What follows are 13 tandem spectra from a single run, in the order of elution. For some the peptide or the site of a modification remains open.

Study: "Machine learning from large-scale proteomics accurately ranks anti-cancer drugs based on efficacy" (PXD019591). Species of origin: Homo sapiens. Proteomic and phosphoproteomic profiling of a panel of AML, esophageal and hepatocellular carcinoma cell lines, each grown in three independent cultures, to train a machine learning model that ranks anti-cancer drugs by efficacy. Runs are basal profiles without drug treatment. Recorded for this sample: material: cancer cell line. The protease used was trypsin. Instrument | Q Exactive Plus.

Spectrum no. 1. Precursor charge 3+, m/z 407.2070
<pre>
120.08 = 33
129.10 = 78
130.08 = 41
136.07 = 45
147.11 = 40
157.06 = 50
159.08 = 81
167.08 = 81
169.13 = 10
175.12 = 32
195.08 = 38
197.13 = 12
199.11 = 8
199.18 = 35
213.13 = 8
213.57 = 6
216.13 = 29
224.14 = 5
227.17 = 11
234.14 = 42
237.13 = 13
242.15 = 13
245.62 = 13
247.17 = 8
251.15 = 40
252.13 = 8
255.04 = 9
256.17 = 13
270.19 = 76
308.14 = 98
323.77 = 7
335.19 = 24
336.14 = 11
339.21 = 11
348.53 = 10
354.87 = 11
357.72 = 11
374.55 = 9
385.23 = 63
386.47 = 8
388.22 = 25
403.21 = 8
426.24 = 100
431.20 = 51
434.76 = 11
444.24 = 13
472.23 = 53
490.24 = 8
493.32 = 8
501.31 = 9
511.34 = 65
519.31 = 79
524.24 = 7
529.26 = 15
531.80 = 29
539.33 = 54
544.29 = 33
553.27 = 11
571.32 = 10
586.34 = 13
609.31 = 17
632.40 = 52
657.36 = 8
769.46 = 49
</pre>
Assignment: SS[Phospho]PVHIIATSK (likely); else S[Phospho]SPVHIIATSK (unlikely)
Localization is not certain.
Peaks accounted for under the best match: 129.10 y1-H2O; 130.08 y1-NH3; 147.11 y1; 157.06 b2-H3PO4; 216.13 y2-H2O; 234.14 y2; 245.62 b5-H3PO4++; 255.04 b2; 335.19 y3; 374.55 prec-H3PO4+++; 385.23 y7++; 388.22 y4-H2O; 434.76 y8++; 490.24 b5-H3PO4; 501.31 y5-H2O; 519.31 y5; 632.40 y6; 769.46 y7

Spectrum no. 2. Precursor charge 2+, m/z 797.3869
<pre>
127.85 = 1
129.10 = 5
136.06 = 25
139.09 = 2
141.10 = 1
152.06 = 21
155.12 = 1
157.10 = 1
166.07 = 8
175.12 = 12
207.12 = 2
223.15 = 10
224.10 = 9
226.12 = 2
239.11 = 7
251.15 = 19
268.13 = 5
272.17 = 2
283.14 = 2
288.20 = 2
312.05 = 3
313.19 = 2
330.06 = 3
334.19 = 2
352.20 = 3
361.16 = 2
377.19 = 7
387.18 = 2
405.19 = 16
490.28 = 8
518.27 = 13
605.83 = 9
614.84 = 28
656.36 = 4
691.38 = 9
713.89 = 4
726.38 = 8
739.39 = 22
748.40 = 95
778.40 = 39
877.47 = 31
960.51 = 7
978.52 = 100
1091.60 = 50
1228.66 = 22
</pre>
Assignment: S[Phospho]PTHLTVSSTNTLR (probable)
PTMs: phosphorylation on S1
Chemical formula: C63H109N20O26P
Calculated mass: 1592.7560 Da
Peaks accounted for: 175.12 y1; 223.15 HL-CO internal; 239.11 TH internal; 251.15 HL internal; 268.13 b3-H3PO4; 288.20 y2; 334.19 THL-H2O internal; 352.20 THL internal; 405.19 b4-H3PO4; 518.27 b5-H3PO4; 605.83 y11-H2O++; 614.84 y11++; 656.36 y12-H2O++; 691.38 y6; 713.89 y13++; 748.40 prec-H3PO4++; 778.40 y7; 877.47 y8; 960.51 y9-H2O; 978.52 y9; 1091.60 y10; 1228.66 y11

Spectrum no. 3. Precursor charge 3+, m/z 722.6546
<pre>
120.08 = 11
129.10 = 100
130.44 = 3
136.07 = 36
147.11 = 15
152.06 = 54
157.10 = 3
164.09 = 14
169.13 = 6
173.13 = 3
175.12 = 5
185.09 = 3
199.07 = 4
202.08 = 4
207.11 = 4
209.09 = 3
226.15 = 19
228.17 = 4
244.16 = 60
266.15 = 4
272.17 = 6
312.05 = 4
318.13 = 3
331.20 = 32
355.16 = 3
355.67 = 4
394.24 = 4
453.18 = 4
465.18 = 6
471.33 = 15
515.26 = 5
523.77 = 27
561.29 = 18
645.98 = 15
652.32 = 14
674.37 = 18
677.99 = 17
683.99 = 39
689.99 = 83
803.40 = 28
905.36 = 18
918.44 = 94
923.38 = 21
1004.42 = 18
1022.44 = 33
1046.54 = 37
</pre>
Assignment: GGSGS[Phospho]HNWGTVKDELTESPK (likely); else GGSGSHNWGT[Phospho]VKDELTESPK (unlikely); else GGS[Phospho]GSHNWGTVKDELTESPK (unlikely)
Localization is not certain.
Peaks accounted for under the best match: 129.10 y1-H2O; 147.11 y1; 157.10 y3-H2O++; 185.09 SP internal; 202.08 b3; 226.15 y2-H2O; 228.17 VK internal; 244.16 y2; 318.13 TES internal; 331.20 y3; 465.18 b6-H3PO4; 515.26 y9-NH3++; 523.77 y9++; 561.29 y5; 674.37 y6; 689.99 prec-H3PO4+++; 803.40 y7; 918.44 y8; 923.38 b10-H3PO4; 1022.44 b11-H3PO4; 1046.54 y9

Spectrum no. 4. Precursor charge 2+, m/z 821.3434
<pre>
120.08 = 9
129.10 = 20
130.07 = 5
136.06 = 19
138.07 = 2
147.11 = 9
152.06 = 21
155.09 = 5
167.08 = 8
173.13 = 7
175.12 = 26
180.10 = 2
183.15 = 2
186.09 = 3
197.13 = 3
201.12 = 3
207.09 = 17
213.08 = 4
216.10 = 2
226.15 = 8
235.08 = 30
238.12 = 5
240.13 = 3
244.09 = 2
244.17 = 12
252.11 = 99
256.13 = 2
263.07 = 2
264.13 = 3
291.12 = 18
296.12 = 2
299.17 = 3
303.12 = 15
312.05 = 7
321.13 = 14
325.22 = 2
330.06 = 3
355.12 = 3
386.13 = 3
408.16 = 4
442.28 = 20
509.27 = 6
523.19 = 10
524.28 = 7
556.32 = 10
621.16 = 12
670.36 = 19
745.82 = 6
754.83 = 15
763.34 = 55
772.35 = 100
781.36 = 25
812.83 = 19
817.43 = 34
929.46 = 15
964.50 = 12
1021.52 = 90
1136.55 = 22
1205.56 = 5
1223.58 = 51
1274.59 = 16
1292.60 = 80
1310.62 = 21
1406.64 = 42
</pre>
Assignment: HNS[Phospho]SDGFFNNGPLR (probable)
PTMs: phosphorylation on S3
Chemical formula: C67H97N22O25P
Calculated mass: 1640.6733 Da
Peaks accounted for: 120.08 Imm-F; 175.12 y1; 235.08 b2-NH3; 252.11 b2; 321.13 b3-H3PO4; 408.16 b4-H3PO4; 442.28 y4; 523.19 b5-H3PO4; 556.32 y5; 621.16 b5; 670.36 y6; 772.35 prec-H3PO4++; 812.83 prec-NH3++; 817.43 y7; 964.50 y8; 1021.52 y9; 1136.55 y10; 1205.56 y11-H2O; 1223.58 y11; 1292.60 y12-H3PO4; 1406.64 y13-H3PO4

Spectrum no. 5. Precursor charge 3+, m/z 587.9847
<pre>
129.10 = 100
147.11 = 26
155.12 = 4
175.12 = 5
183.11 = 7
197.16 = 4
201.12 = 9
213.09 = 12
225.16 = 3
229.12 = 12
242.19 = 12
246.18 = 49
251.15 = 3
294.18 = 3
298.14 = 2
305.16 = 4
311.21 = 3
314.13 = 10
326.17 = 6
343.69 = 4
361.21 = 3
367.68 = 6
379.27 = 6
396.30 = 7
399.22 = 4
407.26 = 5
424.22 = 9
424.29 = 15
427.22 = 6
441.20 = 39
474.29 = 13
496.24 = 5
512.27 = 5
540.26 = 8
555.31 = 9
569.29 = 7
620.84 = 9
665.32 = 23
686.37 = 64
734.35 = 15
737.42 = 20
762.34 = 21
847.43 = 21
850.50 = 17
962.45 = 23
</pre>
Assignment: KLS[Phospho]LPTDLKPDLDVK (confident)
PTMs: phosphorylation on S3
Chemical formula: C76H133N18O27P
Calculated mass: 1760.9325 Da
Peaks accounted for: 129.10 y1-H2O; 147.11 y1; 225.16 b2-NH3; 242.19 b2; 246.18 y2; 311.21 b3-H3PO4; 314.13 PTD internal; 326.17 PDL internal; 343.69 y6++; 361.21 y3; 399.22 y7-NH3++; 424.29 b4-H3PO4; 441.20 PDLD internal; 474.29 y4; 540.26 PDLDV internal; 555.31 PTDLK internal; 620.84 y11++; 686.37 y6; 737.42 b7-H3PO4; 850.50 b8-H3PO4

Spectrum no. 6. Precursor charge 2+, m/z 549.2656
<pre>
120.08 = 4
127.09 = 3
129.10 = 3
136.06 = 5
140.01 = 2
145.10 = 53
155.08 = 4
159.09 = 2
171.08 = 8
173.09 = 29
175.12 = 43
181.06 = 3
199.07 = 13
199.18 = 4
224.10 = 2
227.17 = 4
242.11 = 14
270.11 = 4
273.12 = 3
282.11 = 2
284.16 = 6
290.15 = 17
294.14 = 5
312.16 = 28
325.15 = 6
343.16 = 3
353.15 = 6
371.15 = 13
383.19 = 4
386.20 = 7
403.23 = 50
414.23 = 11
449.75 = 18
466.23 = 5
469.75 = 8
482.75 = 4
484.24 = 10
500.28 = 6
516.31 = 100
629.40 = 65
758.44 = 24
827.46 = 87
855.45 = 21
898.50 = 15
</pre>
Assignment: TAS[Phospho]ELLLDR (confident)
PTMs: phosphorylation on S3
Chemical formula: C43H77N12O19P
Calculated mass: 1096.5166 Da
Peaks accounted for: 145.10 a2; 155.08 b2-H2O; 173.09 b2; 175.12 y1; 199.18 LL-CO internal; 227.17 LL internal; 242.11 b3-H3PO4; 273.12 y2-NH3; 290.15 y2; 371.15 b4-H3PO4; 386.20 y3-NH3; 403.23 y3; 414.23 y7-H3PO4++; 449.75 y8-H3PO4++; 484.24 b5-H3PO4; 500.28 prec-H3PO4++; 516.31 y4; 629.40 y5; 758.44 y6; 827.46 y7-H3PO4; 898.50 y8-H3PO4

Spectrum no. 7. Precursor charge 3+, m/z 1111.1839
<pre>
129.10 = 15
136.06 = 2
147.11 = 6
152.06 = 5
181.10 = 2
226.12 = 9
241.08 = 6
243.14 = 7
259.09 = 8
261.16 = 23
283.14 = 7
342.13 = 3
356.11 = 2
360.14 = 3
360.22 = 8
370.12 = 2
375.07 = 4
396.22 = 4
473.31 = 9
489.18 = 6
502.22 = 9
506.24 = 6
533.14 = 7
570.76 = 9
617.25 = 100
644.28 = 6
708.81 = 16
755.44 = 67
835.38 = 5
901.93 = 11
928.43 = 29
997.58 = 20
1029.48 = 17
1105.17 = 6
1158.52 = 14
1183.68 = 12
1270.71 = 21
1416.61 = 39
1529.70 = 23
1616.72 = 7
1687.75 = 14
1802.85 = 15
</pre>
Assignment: SREEDPTLTEEEISAMY[Phospho]SSVNKPGQLVNK (probable); else SREEDPTLTEEEIS[Phospho]AMYSSVNKPGQLVNK (unlikely); else SREEDPTLTEEEISAMYS[Phospho]SVNKPGQLVNK (unlikely)
Localization is not certain.
PTMs: phosphorylation on Y17
Chemical formula: C137H224N37O55PS
Calculated mass: 3330.5327 Da
Peaks accounted for under the best match: 129.10 y1-H2O; 147.11 y1; 241.08 EE-H2O internal; 243.14 y2-H2O; 259.09 EE internal; 261.16 y2; 283.14 PGQ internal; 342.13 EDP internal; 360.14 TEE internal; 360.22 y3; 375.07 MY[Phospho] internal; 396.22 PGQL internal; 473.31 y4; 489.18 TEEE internal; 502.22 b4; 506.24 b9-H2O++; 533.14 SAMY[Phospho] internal; 570.76 b10-H2O++; 617.25 b5; 644.28 b11++; 708.81 b12++; 755.44 y7; 835.38 b15-H2O++; 901.93 y16++; 928.43 b8; 997.58 y9; 1029.48 b9; 1105.17 prec-H2O+++; 1158.52 b10; 1183.68 y11; 1270.71 y12; 1416.61 b12; 1529.70 b13; 1616.72 b14; 1687.75 b15; 1802.85 y16

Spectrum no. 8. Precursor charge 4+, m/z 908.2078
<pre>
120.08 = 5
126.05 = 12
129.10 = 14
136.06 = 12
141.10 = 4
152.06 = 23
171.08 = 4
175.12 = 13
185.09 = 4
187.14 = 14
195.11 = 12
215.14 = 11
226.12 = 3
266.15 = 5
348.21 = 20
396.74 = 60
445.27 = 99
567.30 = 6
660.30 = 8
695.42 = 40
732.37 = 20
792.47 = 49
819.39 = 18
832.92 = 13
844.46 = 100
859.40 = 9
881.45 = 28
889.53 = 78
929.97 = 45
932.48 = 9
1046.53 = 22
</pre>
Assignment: LTS[Phospho]GKLSGINEIPRPFS[Phospho]PPVTSNTSPPPAAPLAR (unlikely); else LTSGKLS[Phospho]GINEIPRPFS[Phospho]PPVTSNTSPPPAAPLAR (unlikely); else LTSGKLSGINEIPRPFS[Phospho]PPVTSNTS[Phospho]PPPAAPLAR (unlikely); else LTS[Phospho]GKLSGINEIPRPFSPPVTSNTS[Phospho]PPPAAPLAR (unlikely)
Localization is not certain.
Peaks accounted for under the best match: 120.08 Imm-F; 175.12 y1; 185.09 SP internal; 187.14 a2; 195.11 PP internal; 215.14 b2; 266.15 PPA internal; 348.21 y7++; 396.74 y8++; 445.27 y9++; 695.42 y7; 792.47 y8; 889.53 y9

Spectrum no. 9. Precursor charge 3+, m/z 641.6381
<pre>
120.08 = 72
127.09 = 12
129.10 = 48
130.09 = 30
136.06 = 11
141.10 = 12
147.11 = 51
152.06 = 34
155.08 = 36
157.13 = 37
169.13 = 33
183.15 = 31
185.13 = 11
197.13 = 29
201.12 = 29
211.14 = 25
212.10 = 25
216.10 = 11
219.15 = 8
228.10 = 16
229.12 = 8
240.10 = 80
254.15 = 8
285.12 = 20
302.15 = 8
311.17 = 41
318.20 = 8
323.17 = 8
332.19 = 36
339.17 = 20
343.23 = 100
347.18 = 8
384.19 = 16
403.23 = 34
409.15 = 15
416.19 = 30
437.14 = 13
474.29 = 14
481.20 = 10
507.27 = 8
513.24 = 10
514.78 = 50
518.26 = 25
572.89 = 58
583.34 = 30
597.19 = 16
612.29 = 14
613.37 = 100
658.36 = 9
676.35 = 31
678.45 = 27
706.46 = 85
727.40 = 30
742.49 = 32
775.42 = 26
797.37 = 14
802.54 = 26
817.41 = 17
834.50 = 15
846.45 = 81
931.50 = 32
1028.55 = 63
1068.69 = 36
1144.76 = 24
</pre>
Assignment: SQS[Phospho]VDINAPGFNPLAGAGK (likely); else S[Phospho]QSVDINAPGFNPLAGAGK (unlikely)
Localization is not certain.
Peaks accounted for under the best match: 120.08 Imm-F; 129.10 y1-H2O; 130.09 y1-NH3; 147.11 y1; 216.10 b2; 285.12 b3-H3PO4; 302.15 PGF internal; 332.19 y4; 384.19 b4-H3PO4; 403.23 y5; 416.19 PGFN internal; 513.24 PGFNP internal; 514.78 y11++; 597.19 b5; 612.29 b6-H3PO4; 613.37 y7; 727.40 y8; 797.37 b8-H3PO4; 931.50 y10; 1028.55 y11

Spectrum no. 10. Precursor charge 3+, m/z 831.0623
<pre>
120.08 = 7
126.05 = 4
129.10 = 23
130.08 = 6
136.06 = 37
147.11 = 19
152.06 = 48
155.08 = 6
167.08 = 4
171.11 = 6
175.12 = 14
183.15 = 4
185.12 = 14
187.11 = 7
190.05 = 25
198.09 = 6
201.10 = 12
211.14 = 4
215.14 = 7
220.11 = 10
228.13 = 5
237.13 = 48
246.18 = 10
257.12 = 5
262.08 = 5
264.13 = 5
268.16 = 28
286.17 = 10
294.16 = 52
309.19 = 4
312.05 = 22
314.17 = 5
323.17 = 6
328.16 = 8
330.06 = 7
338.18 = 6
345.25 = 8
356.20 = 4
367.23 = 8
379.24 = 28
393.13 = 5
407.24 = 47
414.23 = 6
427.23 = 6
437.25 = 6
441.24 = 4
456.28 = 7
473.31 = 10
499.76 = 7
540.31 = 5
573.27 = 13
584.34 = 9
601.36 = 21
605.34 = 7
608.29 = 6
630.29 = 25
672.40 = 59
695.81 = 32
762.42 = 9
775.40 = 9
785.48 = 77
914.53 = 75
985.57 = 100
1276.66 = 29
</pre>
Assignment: VHGLPTTS[Phospho]PSGM[Oxidation]NMAELAQQVVK (possible); else VHGLPTT[Phospho]SPSGMNM[Oxidation]AELAQQVVK (unlikely); else VHGLPTT[Phospho]SPSGM[Oxidation]NMAELAQQVVK (unlikely); else VHGLPTTSPS[Phospho]GM[Oxidation]NMAELAQQVVK (unlikely)
Localization is not certain.
Peaks accounted for under the best match: 129.10 y1-H2O; 130.08 y1-NH3; 147.11 y1; 171.11 GL internal; 183.15 LP-CO internal; 211.14 LP internal; 228.13 QV internal; 237.13 b2; 246.18 y2; 257.12 QQ internal; 262.08 M[Oxidation]N internal; 268.16 GLP internal; 294.16 b3; 314.17 AEL internal; 328.16 AQQ internal; 345.25 y3; 379.24 a4; 407.24 b4; 427.23 AQQV internal; 441.24 LAQQ internal; 456.28 y4-NH3; 473.31 y4; 584.34 y5-NH3; 601.36 y5; 605.34 b6; 672.40 y6; 775.40 b8-H3PO4; 785.48 y7; 914.53 y8; 985.57 y9

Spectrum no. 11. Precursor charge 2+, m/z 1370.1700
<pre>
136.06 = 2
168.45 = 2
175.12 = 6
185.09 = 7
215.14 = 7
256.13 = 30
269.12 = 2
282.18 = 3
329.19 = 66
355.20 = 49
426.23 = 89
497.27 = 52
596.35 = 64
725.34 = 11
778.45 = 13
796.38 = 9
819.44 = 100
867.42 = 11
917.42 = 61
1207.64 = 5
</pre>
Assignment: [Acetyl]-AAAVAAPLAAGGEEAAATTSVPGS[Phospho]PGLPGR (probable)
PTMs: acetylation on the N-terminus and phosphorylation on S24
Chemical formula: C114H188N33O43P
Calculated mass: 2738.3276 Da
Peaks accounted for: 175.12 y1; 185.09 b2; 256.13 b3; 282.18 APL internal; 329.19 y3; 355.20 b4; 426.23 b5; 497.27 b6; 596.35 y6; 778.45 b9; 819.44 y9-H3PO4; 917.42 y9; 1207.64 y13-H3PO4

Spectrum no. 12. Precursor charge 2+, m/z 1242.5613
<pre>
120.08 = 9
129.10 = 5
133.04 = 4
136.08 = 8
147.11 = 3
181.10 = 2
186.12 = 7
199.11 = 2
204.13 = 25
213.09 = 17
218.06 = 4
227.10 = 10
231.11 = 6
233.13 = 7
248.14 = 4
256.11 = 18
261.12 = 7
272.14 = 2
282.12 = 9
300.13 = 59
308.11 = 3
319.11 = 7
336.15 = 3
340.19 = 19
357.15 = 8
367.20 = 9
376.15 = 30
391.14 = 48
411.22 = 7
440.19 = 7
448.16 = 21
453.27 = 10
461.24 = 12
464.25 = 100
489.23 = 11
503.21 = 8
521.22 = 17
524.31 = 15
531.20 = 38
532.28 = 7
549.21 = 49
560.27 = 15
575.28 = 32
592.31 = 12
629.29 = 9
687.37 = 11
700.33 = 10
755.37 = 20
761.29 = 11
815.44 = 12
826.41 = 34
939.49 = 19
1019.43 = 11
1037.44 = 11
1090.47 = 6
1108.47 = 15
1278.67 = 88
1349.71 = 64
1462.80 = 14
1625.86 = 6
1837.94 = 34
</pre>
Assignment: T[Phospho]FC[Carbamidomethyl]GTPDYIAPEIIAYQPYGK (probable)
PTMs: phosphorylation on T1 and carbamidomethylation on C3
Chemical formula: C112H163N24O36PS
Calculated mass: 2483.1120 Da
Peaks accounted for: 120.08 Imm-F; 129.10 y1-H2O; 133.04 Imm-C(cam); 136.08 Imm-Y; 147.11 y1; 181.10 TP-H2O internal; 186.12 y2-H2O; 199.11 TP internal; 204.13 y2; 213.09 PD internal; 218.06 C[Carbamidomethyl]G internal; 227.10 PE internal; 231.11 b2-H3PO4; 233.13 PY-CO internal; 261.12 PY internal; 308.11 FC[Carbamidomethyl] internal; 319.11 C[Carbamidomethyl]GT internal; 340.19 PEI internal; 367.20 y3; 376.15 PDY internal; 391.14 b3-H3PO4; 411.22 IAPE internal; 448.16 b4-H3PO4; 453.27 PEII internal; 464.25 y4; 489.23 PDYI internal; 524.31 PEIIA internal; 549.21 b5-H3PO4; 560.27 PDYIA internal; 575.28 y5-NH3; 592.31 y5; 687.37 PEIIAY internal; 755.37 y6; 761.29 b7-H3PO4; 826.41 y7; 939.49 y8; 1037.44 b9-H3PO4; 1108.47 b10-H3PO4; 1278.67 y11; 1349.71 y12; 1462.80 y13; 1625.86 y14; 1837.94 y16

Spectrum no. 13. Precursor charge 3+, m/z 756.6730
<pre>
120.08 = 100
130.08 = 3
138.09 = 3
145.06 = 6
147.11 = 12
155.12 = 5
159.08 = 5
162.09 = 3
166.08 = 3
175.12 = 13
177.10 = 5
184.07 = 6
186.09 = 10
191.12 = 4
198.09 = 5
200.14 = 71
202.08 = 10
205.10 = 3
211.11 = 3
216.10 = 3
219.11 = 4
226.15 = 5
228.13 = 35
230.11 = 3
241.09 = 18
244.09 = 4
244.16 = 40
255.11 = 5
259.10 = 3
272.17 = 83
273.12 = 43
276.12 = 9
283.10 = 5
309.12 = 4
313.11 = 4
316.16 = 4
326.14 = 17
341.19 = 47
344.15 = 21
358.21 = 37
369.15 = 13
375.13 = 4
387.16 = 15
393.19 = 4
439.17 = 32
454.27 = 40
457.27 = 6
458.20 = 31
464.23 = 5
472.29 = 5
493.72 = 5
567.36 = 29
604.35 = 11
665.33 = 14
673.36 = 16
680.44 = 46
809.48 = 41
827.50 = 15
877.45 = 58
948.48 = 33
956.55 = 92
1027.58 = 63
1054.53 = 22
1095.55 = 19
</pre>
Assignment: NLIDSMDQSAFAGFS[Phospho]FVNPK (confident)
PTMs: phosphorylation on S15
Chemical formula: C98H147N24O34PS
Calculated mass: 2266.9970 Da
Peaks accounted for: 120.08 Imm-F; 130.08 y1-NH3; 147.11 y1; 200.14 a2; 211.11 b2-NH3; 226.15 y2-H2O; 228.13 b2; 244.16 y2; 358.21 y3; 375.13 MDQ internal; 457.27 y4; 604.35 y5; 673.36 y6-H3PO4; 877.45 y8-H3PO4; 948.48 y9-H3PO4; 1095.55 y10-H3PO4